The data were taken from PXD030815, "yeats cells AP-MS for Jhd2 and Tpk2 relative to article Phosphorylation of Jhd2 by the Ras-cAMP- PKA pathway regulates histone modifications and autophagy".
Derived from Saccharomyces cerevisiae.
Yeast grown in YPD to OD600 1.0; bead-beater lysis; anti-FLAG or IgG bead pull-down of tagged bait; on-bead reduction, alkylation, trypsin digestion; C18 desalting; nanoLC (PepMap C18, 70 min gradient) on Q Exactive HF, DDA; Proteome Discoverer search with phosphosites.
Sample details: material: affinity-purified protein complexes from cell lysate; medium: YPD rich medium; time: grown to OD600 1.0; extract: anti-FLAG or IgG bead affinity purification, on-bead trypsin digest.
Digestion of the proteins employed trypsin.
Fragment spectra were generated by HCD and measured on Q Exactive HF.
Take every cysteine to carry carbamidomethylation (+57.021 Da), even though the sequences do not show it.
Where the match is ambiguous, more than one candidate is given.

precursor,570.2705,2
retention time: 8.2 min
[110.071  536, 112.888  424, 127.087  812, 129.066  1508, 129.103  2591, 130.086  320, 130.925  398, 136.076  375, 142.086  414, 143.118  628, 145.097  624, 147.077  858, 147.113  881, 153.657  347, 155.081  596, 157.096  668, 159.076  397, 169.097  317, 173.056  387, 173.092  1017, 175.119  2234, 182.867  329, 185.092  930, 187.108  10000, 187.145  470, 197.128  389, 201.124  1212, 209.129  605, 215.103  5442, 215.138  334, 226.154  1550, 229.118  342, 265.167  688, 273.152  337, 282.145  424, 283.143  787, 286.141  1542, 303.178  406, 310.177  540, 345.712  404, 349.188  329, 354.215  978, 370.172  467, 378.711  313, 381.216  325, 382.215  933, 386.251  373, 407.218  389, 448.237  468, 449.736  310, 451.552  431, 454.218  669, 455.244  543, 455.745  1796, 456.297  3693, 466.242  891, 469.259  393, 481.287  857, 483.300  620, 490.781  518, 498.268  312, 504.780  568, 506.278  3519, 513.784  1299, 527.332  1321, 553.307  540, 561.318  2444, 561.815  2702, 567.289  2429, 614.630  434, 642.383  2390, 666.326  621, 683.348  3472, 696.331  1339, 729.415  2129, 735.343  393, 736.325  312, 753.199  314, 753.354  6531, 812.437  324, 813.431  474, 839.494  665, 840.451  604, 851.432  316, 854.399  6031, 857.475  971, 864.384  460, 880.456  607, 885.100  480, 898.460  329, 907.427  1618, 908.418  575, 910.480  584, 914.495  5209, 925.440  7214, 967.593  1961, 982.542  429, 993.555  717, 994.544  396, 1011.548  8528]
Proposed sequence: DVATGETYQR
Conf.: 0.99
Formula: C47H74N14O19
Monoisotopic mass: 1138.5255 Da
Error: +0.9 ppm
Explained intensity: 37%
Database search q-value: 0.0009
Protein: Small ribosomal subunit protein RACK1 (ASC1, P38011)
Taxon: Saccharomyces cerevisiae
Residues whose order the peaks leave open: D1-V2
Fragment ions:
- 136.076: imm. Y
- 175.119: y1
- 187.108: a2
- 215.103: b2
- 286.141: b3
- 303.178: y2
- 454.218: y8-18^2
- 466.242: y3
- 567.289: y4
- 696.331: y5
- 735.343: y6-18
- 736.325: y6-17
- 753.354: y6
- 854.399: y7
- 907.427: y8-18
- 908.418: y8-17
- 925.440: y8